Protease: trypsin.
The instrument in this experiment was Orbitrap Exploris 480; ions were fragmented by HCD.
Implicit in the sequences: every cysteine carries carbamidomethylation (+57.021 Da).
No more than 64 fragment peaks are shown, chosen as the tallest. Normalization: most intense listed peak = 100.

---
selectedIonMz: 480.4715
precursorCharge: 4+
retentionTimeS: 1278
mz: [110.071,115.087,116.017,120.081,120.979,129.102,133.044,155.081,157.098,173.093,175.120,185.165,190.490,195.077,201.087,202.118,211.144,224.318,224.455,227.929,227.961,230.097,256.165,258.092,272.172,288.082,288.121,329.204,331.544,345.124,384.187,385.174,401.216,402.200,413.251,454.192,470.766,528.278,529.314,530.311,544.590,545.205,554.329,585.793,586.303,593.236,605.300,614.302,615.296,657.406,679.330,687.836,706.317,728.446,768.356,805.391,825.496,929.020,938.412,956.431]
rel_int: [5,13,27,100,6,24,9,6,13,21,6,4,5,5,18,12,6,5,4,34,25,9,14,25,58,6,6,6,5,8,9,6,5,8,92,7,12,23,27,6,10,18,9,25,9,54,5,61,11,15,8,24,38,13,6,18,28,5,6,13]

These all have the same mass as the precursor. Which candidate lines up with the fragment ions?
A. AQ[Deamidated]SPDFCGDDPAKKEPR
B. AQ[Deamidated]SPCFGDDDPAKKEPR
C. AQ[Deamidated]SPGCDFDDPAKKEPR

B
Matching the b and y ions to the spectrum gives 15 for A, 19 for B and 15 for C.

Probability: 0.98
Fragment matches:
| m/z | ion |
|---|---|
| 120.081 | imm. F |
| 133.044 | imm. C(cam) |
| 173.093 | a2 |
| 175.120 | y1 |
| 201.087 | b2 |
| 230.097 | int(PC-CO) |
| 258.092 | int(PC) |
| 272.172 | y2 |
| 288.082 | int(GDD) |
| 288.121 | b3 |
| 329.204 | y5²⁺ |
| 345.124 | int(SPC) |
| 384.187 | y3-NH3 |
| 385.174 | b4 |
| 401.216 | y3 |
| 413.251 | y7²⁺ |
| 470.766 | y8²⁺ |
| 528.278 | y9²⁺ |
| 529.314 | y4 |
| 544.590 | y14³⁺ |
| 545.205 | b5 |
| 554.329 | int(PAKKE) |
| 585.793 | y10²⁺ |
| 605.300 | y11-H2O²⁺ |
| 614.302 | y11²⁺ |
| 657.406 | y5 |
| 679.330 | y12-NH3²⁺ |
| 687.836 | y12²⁺ |
| 728.446 | y6 |
| 825.496 | y7 |